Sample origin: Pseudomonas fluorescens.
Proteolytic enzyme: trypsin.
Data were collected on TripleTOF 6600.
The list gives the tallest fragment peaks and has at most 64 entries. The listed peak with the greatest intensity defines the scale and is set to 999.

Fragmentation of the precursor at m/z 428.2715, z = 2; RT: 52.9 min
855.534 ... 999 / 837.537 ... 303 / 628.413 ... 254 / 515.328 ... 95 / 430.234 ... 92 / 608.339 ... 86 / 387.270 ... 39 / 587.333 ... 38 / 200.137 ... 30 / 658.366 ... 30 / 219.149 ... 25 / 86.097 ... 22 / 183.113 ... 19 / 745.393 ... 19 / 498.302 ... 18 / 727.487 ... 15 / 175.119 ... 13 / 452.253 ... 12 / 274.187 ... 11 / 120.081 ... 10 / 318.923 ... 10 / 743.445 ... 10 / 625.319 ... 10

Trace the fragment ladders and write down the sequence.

Precursor m/z 428.2715 at 2+ works out to 854.528 Da neutral mass.

Start at 19.018 (water plus a proton) and follow the y series from the C-terminus:
y1 175.119: +156.101 = R
y2 274.187: +99.068 = V
y3 387.270: +113.083 = L/I
y4 515.328: +128.058 = Q
y5 628.413: +113.085 = L/I
y6 727.487: +99.074 = V
Last y -> MH+ (whole peptide): 128.05 = Q

The matching sequence is QVLQIVR, which has a calculated mass of 854.534 Da. The ladders do not distinguish L from I.

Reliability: near certain
Fragment annotation:
Imm-L/I 86.097
y1 175.119
a2 200.137
y2 274.187
y3 387.270
b4-NH3 452.253
y4-NH3 498.302
y4 515.328
y5 628.413
y6 727.487
parent 855.534